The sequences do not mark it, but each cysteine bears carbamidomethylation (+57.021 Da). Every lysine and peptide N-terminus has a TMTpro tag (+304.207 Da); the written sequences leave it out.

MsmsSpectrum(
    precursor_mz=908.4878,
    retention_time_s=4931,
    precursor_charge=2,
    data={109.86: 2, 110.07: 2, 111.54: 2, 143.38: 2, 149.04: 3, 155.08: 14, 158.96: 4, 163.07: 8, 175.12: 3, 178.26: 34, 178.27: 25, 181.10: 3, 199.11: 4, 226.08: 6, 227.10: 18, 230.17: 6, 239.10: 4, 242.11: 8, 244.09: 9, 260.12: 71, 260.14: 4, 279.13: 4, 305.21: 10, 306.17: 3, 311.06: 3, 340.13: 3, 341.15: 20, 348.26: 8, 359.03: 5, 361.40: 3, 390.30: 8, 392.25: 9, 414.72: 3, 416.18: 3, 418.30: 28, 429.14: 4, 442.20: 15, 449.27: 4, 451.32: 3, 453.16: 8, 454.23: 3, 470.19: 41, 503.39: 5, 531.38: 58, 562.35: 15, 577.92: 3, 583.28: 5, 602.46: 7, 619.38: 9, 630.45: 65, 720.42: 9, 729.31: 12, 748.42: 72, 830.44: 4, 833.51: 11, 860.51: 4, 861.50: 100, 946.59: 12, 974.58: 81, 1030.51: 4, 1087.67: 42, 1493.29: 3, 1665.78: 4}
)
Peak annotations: y2+ +GS = 163.07; y3+ +P = 260.12; y7+ = 729.31; b1+ +S = 392.25; b2+ +G = 449.27; b3+ +L = 562.35; b4+ +G = 619.38; b5+ +E = 748.42; b6+ +L = 861.50; b7+ +I = 974.58; b8+ +L = 1087.67; y3-H2O+ = 242.11; a5+ = 720.42; a6+ = 833.51; a7+ = 946.59; int(PG) = 155.08; int(PE-CO) = 199.11; int(EN-H2O) = 226.08; int(PE) = 227.10; int(EN) = 244.09; int(PEN) = 341.15; int(LPEN) = 454.23; int(PENE) = 470.19; tag ion = 305.21
Match: SGLGELILPENEPGS
P(correct): 99%
PTMs: only the fixed ones
Calculated monoisotopic mass: 1814.9586 Da
Precursor mass error: +1.3 ppm
Intensity explained: 62%
Backbone bonds with an ion: 10 of 14
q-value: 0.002
Species: Mus musculus
Neutral mass: 1814.961 Da
Termini: one end was not made by the enzyme

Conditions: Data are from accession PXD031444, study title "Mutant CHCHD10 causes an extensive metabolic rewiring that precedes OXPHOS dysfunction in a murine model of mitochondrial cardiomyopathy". The sample derives from Mus musculus. The sample: material: heart. The digesting enzyme was trypsin. MS2 spectra: HCD, acquired on Orbitrap Fusion Lumos.